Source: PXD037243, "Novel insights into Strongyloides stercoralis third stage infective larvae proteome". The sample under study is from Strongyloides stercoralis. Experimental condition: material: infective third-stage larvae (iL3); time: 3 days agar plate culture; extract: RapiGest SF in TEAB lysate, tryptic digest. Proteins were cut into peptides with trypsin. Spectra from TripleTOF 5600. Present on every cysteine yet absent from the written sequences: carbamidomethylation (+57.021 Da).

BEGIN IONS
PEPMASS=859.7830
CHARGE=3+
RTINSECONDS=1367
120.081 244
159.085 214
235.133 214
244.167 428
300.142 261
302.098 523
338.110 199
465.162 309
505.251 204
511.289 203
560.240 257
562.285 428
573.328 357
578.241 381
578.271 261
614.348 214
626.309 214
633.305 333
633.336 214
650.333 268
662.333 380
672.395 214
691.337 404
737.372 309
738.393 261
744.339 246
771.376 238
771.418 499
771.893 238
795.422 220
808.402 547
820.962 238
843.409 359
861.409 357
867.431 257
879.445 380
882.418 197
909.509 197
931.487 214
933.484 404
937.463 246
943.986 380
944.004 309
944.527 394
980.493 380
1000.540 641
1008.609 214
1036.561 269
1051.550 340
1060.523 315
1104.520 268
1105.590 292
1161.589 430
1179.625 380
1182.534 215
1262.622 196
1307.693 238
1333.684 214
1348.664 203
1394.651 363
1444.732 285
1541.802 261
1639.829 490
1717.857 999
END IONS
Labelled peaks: y5+ = 662.33, y8+ = 933.48, y10+ = 1179.63, y11+ = 1307.69, y12+ = 1444.73, y13+ = 1541.80, y16++ = 944.00, y17++ = 1000.54, b3+ = 302.10, b4+ = 465.16, b5+ = 578.24, b6+ = 691.34, b8+ = 937.46, y10-H2O+ = 1161.59, b5-H2O+ = 560.24, immonium F = 120.08
First choice: DADYLIFVVPHQFVTGLCNQLK
Assignment confidence: 0.99
Formula: C119H181N29O33S | Calculated mass: 2576.3097 Da | Error: +6.8 ppm | Backbone bonds with an ion: 11 of 21 | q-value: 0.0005 | Protein: Glycerol-3-phosphate dehydrogenase [NAD(+)] (A0A0K0ECC0) | Species: Strongyloides stercoralis | Precursor neutral mass: 2576.327 Da